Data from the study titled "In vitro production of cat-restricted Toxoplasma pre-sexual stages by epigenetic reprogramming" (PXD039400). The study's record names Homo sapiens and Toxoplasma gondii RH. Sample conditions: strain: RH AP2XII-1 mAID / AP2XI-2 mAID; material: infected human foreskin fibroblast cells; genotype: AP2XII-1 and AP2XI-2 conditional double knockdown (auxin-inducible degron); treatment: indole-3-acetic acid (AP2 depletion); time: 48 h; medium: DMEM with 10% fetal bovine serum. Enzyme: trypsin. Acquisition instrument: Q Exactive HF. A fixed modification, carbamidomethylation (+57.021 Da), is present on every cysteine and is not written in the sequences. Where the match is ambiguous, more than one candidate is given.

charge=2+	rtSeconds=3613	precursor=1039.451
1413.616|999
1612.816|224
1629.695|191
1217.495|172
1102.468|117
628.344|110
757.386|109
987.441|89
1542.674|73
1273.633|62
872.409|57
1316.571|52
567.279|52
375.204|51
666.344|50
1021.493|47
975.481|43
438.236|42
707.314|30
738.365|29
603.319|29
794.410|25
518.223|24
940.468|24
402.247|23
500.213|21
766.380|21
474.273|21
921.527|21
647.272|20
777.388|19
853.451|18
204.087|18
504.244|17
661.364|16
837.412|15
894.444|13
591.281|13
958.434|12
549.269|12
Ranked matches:
#1 FATESEPVDDDDEPEGIGR (99%)
Formula: C86H128N22O38; Calculated monoisotopic mass: 2076.8760 Da; Intensity explained: 69%; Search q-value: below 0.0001; Taxon: Toxoplasma gondii; Measured neutral mass: 2076.887 Da; Order not fixed by the main ion series: F1-E4, P14-E15, G16-R19
Peak assignments:
mz,ion
402.247,y4
628.344,y6
757.386,y7
872.409,y8
987.441,y9
1102.468,y10
1217.495,y11
1316.571,y12
1413.616,y13
707.314,y13++
1542.674,y14
1629.695,y15
518.223,b5-H2O
647.272,b6-H2O